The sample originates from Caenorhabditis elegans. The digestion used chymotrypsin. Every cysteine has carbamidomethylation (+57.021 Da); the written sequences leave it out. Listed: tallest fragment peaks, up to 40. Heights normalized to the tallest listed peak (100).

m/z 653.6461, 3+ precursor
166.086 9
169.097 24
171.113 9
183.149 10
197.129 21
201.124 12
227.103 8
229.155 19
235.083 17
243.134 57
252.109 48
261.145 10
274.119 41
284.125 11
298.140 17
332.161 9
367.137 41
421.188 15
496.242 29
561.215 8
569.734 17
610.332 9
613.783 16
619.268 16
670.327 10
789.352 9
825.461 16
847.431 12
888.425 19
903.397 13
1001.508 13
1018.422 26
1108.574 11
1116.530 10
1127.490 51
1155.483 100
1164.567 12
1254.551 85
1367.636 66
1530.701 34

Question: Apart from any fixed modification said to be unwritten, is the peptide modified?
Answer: The answer is no.

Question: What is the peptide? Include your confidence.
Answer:
- NHDPNPIDDHVIYPAEL - 99%

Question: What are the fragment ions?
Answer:
261.145 → y2
252.109 → b2
367.137 → b3
903.397 → b8
1018.422 → b9
1155.483 → b10
1254.551 → b11
1367.636 → b12
1530.701 → b13
243.134 → y2-H2O
235.083 → b2-NH3
569.734 → b10-NH3²⁺
619.268 → b11-NH3²⁺
1127.490 → a10
169.097 → int. PA
298.140 → int. PAE
332.161 → int. YPA

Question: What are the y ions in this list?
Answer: y2.

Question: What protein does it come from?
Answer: Histidine phosphatase family protein (acp-6, Q9GUF2), residues 327 to 343.